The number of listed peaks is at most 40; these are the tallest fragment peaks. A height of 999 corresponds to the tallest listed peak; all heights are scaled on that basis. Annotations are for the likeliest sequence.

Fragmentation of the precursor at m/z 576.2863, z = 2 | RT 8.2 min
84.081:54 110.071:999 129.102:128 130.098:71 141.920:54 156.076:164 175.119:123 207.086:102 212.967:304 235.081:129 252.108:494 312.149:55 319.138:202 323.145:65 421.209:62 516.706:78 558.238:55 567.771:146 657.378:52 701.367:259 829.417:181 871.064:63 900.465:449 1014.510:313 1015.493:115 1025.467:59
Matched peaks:
175.119	y_1 +R
701.367	y_7
829.417	y_8 +Q
900.465	y_9 +A
1014.510	y_10 +N
252.108	b_2 +HN
323.145	b_3 +A
235.081	b_2-17
567.771	precursor-17(2+)
110.071	Imm-H
Sequence: HNAQGQGNGLR
Confidence: 99%
Monoisotopic mass: 1150.5592 Da; Mass error: -1.0 ppm; Bonds covered: 5 of 10; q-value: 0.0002

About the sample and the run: Sample: Bos taurus. Recorded for this sample: strain: German Holstein; material: kidney cortex and medulla; medium: total mixed ration, 15% crude protein. For digestion, trypsin was used. Instrument = Q Exactive HF.